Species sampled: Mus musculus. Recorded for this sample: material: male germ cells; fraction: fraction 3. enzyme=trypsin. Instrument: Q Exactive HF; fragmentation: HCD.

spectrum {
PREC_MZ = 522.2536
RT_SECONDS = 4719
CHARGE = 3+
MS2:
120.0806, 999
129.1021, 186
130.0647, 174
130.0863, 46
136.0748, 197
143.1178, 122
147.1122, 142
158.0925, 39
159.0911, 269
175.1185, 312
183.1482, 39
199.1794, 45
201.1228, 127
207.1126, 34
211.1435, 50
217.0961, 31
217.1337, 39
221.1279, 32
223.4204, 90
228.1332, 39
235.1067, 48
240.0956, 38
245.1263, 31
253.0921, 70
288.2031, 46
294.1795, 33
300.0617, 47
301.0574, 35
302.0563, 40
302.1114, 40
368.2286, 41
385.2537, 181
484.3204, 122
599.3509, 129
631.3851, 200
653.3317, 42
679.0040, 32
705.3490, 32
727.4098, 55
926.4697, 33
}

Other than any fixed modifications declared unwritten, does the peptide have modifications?
No, none.

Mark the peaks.
175.1185 [y1] | 288.2031 [y2] | 385.2537 [y3] | 484.3204 [y4] | 599.3509 [y5] | 727.4098 [y6] | 302.1114 [b2] | 158.0925 [y1-NH3] | 368.2286 [y3-NH3] | 183.1482 [internal PL-CO] | 211.1435 [internal PL] | 120.0806 [Imm-F] | 159.0911 [Imm-W]

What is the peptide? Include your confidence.
WDFNFQQDVPLR, almost certain

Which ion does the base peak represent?
At m/z 120.0806: Imm-F, corresponding to the immonium ion of phenylalanine.

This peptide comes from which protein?
Cyclin-dependent kinase inhibitor 1C (Cdkn1c, P49919), residues 63 to 74.